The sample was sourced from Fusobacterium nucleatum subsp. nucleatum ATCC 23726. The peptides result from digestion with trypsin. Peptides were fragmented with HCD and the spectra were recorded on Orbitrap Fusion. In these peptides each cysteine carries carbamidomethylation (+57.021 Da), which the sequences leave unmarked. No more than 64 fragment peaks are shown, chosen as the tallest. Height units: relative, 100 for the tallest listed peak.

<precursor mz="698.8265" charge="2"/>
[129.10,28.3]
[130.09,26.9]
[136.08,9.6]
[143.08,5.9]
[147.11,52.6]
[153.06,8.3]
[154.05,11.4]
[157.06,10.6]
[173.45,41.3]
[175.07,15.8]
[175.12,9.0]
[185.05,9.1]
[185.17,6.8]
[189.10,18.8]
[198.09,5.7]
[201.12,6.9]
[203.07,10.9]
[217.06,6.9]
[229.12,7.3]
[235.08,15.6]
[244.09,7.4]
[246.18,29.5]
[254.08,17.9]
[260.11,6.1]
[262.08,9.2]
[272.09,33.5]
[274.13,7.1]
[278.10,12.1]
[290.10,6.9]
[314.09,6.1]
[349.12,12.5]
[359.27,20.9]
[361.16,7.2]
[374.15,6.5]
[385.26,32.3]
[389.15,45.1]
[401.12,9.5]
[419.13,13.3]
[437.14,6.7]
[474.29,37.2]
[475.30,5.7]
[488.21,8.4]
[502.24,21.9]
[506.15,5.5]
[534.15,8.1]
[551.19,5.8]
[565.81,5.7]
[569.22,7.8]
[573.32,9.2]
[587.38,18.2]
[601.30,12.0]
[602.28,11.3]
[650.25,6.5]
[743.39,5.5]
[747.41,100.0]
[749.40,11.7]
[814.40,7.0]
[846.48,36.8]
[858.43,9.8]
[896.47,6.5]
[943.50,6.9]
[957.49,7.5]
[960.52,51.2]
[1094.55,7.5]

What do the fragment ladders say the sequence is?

The precursor ion at m/z 698.8265 carries charge 2+, so its neutral mass is 1395.638 Da.

y ladder (C-terminus first), start = water + proton (19.018):
y1 147.11: +128.09 = K
y2 246.18: +99.07 = V
y3 359.27: +113.09 = L/I
y4 474.29: +115.02 = D
y5 587.38: +113.09 = L/I
y6 747.41: +160.03 = C(+57.02)
y7 846.48: +99.07 = V
y8 960.52: +114.04 = N
Last y -> MH+ (whole peptide): 436.13 = a gap (residues unknown)

b series (read from the N-terminus; start 1.007, a proton):
b2 203.07: +202.06 = possibly A + M, or D + S (order not shown)
b3 290.10: +87.03 = S
b4 437.14: +147.04 = M(+15.99)
b6 650.25: +213.11 = possibly G + R, or N + V (order not shown)

Putting the steps together: <202.06>SM(ox)NVCLDLVK. This is not a full sequence. L = Leu or Ile.

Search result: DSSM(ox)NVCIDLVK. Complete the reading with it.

DS weighs 202.059, for the gap of 202.06.
The whole peptide comes to 1395.637 Da, against 1395.638 measured.

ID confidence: confident, 99%
Peak labels: 129.10 [y1-H2O]; 130.09 [y1-NH3]; 147.11 [y1]; 175.07 [a2]; 185.05 [b2-H2O]; 201.12 [int(ID-CO)]; 203.07 [b2]; 229.12 [int(ID)]; 235.08 [int(SM(ox))]; 246.18 [y2]; 260.11 [int(VC)]; 262.08 [int(M(ox)N)]; 272.09 [b3-H2O]; 290.10 [b3]; 359.27 [y3]; 361.16 [int(M(ox)NV)]; 389.15 [int(CID)]; 419.13 [b4-H2O]; 437.14 [b4]; 474.29 [y4]; 534.15 [b5-NH3]; 587.38 [y5]; 650.25 [b6]; 747.41 [y6]; 846.48 [y7]; 943.50 [y8-NH3]; 960.52 [y8]